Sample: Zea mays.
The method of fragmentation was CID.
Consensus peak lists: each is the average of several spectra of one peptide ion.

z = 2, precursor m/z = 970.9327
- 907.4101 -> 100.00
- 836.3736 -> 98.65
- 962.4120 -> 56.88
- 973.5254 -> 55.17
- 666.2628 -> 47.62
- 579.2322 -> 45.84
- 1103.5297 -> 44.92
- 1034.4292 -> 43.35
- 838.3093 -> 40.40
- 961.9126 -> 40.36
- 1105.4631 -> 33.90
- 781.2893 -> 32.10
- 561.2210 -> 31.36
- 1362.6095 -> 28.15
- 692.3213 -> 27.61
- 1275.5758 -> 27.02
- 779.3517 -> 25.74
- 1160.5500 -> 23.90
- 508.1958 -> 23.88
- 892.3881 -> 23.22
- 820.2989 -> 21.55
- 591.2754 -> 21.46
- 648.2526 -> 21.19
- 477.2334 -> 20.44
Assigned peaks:
m/z 477.2334: y(4)
m/z 508.1958: b(5)
m/z 561.2210: b(6)-H2O
m/z 579.2322: b(6)
m/z 591.2754: y(5)
m/z 648.2526: b(7)-H2O
m/z 666.2628: b(7)
m/z 692.3213: y(6)
m/z 779.3517: y(7)
m/z 781.2893: b(8)
m/z 820.2989: b(9)-H2O
m/z 836.3736: y(8)
m/z 838.3093: b(9)
m/z 907.4101: y(9)
m/z 961.9126: precursor-H2O++
m/z 962.4120: precursor-NH3++
m/z 1034.4292: b(11)
m/z 1103.5297: y(11)
m/z 1105.4631: b(12)
m/z 1160.5500: y(12)
m/z 1275.5758: y(13)
m/z 1362.6095: y(14)
Leading candidate: SAFDSASN(deam)GPVAGSTNSQSR (high, 99%)
Mods: deamidation on N8; Calculated monoisotopic mass: 1939.8508 Da; Matched intensity: 92%; Bonds covered: 11 of 19